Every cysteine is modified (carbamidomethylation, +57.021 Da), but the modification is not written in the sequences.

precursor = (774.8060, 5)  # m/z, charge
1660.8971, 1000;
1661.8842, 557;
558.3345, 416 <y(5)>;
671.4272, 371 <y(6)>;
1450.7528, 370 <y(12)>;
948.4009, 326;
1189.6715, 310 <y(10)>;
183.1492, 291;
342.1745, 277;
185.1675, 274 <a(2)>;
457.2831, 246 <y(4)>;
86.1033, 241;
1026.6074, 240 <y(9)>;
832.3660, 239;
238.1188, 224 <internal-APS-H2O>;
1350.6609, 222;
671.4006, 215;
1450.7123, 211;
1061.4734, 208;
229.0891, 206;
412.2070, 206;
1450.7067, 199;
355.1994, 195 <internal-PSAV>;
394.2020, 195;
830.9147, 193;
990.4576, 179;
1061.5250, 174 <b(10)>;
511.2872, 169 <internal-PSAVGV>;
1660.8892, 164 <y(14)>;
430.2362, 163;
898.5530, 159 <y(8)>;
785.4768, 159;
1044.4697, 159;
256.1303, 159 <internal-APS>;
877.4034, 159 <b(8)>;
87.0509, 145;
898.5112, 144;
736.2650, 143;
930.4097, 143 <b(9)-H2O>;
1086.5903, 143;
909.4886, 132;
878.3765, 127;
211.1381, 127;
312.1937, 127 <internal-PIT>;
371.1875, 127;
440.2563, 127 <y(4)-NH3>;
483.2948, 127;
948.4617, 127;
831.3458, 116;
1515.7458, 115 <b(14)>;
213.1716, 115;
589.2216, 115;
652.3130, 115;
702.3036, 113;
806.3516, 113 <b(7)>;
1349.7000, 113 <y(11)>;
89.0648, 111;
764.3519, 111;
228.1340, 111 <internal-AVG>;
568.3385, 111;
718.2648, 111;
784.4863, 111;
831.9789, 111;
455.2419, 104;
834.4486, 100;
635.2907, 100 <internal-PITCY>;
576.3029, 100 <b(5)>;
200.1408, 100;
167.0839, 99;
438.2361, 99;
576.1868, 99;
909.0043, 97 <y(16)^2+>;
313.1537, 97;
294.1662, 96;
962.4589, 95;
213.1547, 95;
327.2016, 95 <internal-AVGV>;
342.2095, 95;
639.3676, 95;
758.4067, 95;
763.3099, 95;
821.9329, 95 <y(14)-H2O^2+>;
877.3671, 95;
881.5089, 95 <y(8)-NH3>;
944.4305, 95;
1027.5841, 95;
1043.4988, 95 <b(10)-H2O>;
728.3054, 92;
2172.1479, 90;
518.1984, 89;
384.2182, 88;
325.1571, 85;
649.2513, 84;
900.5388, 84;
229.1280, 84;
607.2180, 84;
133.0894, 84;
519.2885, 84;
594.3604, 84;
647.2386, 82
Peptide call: LVESFDDAAILNNLLAPSAVGVPITCYQNIITGPRK
Conf.: 90%
Chemical formula: C173H281N45O53S
Theoretical neutral mass: 3869.0397 Da
Matched intensity: 32%
Cleavages seen: 15 of 35
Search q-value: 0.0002
Measured neutral mass: 3868.994 Da
Residues whose order the peaks leave open: L1-F5, A9-I10, L11-L14, L15-V20, G21-V22, P23-I24, N29-I30, G33-K36

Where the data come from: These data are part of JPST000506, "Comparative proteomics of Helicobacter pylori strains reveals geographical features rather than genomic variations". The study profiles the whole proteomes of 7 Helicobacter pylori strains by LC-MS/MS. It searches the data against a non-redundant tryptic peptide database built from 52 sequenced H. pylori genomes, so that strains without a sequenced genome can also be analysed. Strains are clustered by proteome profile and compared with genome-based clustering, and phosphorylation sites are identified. Conditions of this sample: organism: Helicobacter pylori. Protease used: trypsin.